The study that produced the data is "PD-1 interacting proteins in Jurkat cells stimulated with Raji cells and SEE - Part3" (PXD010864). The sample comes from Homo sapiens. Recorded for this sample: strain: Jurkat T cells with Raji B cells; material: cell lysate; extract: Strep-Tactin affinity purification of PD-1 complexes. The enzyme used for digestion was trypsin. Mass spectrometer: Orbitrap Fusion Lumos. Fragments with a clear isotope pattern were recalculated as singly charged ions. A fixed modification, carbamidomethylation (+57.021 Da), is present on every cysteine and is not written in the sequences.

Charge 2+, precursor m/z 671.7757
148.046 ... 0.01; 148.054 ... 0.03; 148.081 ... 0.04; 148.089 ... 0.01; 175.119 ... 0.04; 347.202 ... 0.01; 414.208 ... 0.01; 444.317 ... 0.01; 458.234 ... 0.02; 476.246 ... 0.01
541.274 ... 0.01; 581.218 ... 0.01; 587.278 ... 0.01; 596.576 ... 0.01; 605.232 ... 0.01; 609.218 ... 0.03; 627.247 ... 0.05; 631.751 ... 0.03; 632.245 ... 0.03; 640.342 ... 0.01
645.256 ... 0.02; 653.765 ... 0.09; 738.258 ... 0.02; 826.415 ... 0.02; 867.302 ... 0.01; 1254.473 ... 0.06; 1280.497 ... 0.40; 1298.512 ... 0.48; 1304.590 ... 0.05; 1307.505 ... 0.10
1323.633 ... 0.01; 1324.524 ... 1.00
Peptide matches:
* QLEEAEEEATR with a calcium ion in place of two protons (+37.947 Da); the site is not settled, 0.40
Fragment ions:
- 175.119: y1
- 347.202: y3
- 458.234: y4-H2O
- 476.246: y4
- 587.278: y5-H2O
- 609.218: b5
- 738.258: b6
- 867.302: b7